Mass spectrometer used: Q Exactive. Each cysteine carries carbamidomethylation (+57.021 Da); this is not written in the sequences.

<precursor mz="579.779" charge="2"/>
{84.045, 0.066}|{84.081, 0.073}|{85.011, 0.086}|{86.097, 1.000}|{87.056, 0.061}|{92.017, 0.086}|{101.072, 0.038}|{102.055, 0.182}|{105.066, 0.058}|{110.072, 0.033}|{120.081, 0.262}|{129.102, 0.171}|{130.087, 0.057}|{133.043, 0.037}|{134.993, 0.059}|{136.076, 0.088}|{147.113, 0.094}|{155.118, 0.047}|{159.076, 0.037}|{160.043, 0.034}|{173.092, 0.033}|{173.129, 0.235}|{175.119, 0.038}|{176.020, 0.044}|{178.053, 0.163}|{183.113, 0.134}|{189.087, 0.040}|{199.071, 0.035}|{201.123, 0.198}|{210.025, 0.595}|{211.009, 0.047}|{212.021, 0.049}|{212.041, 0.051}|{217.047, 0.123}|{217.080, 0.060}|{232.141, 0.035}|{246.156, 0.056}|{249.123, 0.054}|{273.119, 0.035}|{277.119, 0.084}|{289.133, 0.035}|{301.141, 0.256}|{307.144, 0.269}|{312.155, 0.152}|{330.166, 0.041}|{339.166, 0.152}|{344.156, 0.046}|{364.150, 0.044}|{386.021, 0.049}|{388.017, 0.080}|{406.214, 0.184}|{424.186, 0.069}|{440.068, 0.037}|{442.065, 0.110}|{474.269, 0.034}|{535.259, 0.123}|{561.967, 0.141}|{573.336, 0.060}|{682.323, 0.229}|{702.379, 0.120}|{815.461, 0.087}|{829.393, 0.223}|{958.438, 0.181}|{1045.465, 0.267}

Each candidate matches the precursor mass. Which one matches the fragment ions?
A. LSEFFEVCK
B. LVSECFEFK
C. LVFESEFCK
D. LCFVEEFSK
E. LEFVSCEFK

A, sequence LSEFFEVCK. The counts of b and y ions that match are 10 for A, 2 for B, 3 for C, 2 for D and 2 for E.

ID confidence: 0.99
Explained peaks: imm. E-H2O at 84.045, imm. K-NH3 at 84.081, imm. L/I at 86.097, imm. E at 102.055, imm. F at 120.081, y1-H2O at 129.102, y1-NH3 at 130.087, imm. C(cam) at 133.043, y1 at 147.113, a2 at 173.129, b2-H2O at 183.113, int(SE-CO) at 189.087, int(SE-H2O) at 199.071, b2 at 201.123, int(SE) at 217.080, int(EF-CO) at 249.123, int(EF) at 277.119, y2-H2O at 289.133, y2 at 307.144, b3-H2O at 312.155, b3 at 330.166, int(SEF) at 364.150, y3 at 406.214, int(EFF) at 424.186, y4 at 535.259, y5 at 682.323, y6 at 829.393, y7 at 958.438, y8 at 1045.465